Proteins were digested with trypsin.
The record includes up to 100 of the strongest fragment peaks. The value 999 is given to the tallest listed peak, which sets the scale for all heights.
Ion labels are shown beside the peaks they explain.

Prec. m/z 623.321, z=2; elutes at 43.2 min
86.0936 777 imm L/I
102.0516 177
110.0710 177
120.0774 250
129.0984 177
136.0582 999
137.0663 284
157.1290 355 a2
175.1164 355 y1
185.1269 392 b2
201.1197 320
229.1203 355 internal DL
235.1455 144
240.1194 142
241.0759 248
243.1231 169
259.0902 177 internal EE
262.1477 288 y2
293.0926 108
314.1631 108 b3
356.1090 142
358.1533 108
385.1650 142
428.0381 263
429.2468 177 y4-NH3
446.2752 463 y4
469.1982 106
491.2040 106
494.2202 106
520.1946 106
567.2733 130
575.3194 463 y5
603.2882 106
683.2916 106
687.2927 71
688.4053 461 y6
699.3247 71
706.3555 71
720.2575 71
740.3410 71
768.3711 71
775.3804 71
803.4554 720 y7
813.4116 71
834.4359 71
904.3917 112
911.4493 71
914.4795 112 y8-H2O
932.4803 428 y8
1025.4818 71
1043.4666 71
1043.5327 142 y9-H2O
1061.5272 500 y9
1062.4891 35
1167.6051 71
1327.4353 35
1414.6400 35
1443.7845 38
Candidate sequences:
- ALEEDLEAISR (high, 99%)
Calculated monoisotopic mass: 1244.6248 Da
Explained intensity: 52%
Backbone bonds with an ion: 8 of 10
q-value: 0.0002
Order taken from the database: A1-L2, A8-I9